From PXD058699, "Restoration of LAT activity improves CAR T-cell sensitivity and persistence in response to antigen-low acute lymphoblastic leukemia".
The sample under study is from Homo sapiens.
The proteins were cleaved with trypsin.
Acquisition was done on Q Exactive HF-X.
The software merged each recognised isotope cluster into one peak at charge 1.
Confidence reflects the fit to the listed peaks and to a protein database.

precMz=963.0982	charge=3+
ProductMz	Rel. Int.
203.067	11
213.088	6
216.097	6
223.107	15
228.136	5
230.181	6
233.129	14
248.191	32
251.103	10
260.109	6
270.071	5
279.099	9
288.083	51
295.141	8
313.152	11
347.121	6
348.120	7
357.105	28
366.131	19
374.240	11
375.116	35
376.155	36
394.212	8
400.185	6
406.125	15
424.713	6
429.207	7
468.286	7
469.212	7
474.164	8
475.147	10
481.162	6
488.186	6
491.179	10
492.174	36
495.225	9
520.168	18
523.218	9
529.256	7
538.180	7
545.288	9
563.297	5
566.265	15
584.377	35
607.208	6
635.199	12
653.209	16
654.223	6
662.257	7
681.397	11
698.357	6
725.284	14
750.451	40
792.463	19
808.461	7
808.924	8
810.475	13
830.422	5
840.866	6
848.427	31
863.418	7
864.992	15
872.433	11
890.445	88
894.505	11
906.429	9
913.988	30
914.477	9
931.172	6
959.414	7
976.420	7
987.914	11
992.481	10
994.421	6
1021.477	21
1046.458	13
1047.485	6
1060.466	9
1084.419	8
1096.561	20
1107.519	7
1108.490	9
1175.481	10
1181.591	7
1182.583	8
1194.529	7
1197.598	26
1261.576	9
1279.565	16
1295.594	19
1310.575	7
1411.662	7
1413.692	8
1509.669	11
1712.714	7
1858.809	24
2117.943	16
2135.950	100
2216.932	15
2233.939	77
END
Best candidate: MQNNSSPSISPNTSFTSDGSPS[Phospho]PLGGIK [90%]
Mods: phosphorylation on S22
Formula: C117H188N33O48PS
Calculated monoisotopic mass: 2886.2743 Da
Bonds covered: 13 of 27
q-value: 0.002
Protein: 5'-3' exoribonuclease 2 (XRN2, Q9H0D6)
Location: 466-493
Fragment matches: 228.136 [internal-LGG]; 260.109 [b2]; 295.141 [internal-PNT-H2O]; 313.152 [internal-PNT]; 347.121 [internal-SDGS]; 374.240 [y4]; 400.185 [internal-SPNT]; 424.713 [y8++]; 488.186 [b4]; 584.377 [y6]; 662.257 [b6]; 750.451 [y8-H3PO4]; 830.422 [y8-H2O]; 848.427 [y8]; 872.433 [y18-H3PO4++]; 894.505 [y10-H3PO4]; 959.414 [b9]; 992.481 [y10]; 1021.477 [y20++]; 1046.458 [b10]; 1096.561 [y12-H3PO4]; 1107.519 [y11]; 1194.529 [y12]; 1197.598 [y13-H3PO4]; 1295.594 [y13]